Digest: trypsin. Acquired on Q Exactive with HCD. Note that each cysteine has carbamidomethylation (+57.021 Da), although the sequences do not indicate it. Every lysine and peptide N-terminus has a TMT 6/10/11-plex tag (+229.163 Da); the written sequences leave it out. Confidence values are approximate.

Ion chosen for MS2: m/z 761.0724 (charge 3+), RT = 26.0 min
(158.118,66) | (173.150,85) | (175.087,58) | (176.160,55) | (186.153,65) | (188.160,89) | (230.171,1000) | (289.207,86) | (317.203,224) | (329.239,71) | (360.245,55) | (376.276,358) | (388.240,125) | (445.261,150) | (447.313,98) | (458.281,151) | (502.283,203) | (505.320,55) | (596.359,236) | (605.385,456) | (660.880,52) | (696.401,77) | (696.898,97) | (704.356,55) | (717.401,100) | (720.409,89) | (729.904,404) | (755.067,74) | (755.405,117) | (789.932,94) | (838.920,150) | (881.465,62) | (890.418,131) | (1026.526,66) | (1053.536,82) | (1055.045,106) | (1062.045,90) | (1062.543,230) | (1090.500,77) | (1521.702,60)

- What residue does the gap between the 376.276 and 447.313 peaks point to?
  Gap: 71.037 | Match: alanine (A) | Residue mass: 71.037

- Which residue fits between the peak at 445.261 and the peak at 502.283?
  The spacing of 57.022 matches glycine (G), whose residue mass is 57.021.

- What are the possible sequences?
  SAGGW(ox)GEAEGGKDGTAK
How sure: 0.90

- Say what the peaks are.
  376.276 is y1; 447.313 is y2; 605.385 is y4; 720.409 is y5; 596.359 is y8(2+); 660.880 is y9(2+); 696.401 is y10(2+); 317.203 is b1; 388.240 is b2; 445.261 is b3; 502.283 is b4; 704.356 is b5; 890.418 is b7; 1090.500 is b9; 838.920 is b13(2+); 881.465 is y13-18(2+); 289.207 is a1; 360.245 is a2; 755.067 is precursor-18(3+); 755.405 is precursor-17(3+); 230.171 is cleaved tag; 696.898 is y10(2+)+i

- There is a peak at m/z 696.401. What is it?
  m/z: 696.401 | Ion: y10(2+) | Description: the last 10 residues (AEGGKDGTAK), charge 2+

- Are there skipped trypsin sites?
  Yes, 1; the enzyme did not cut after K12.

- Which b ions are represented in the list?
  b1, b2, b3, b4, b5, b7, b9 and b13.

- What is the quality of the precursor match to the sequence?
  Calculation gives m/z 761.0724, hence an error of 0.0 ppm.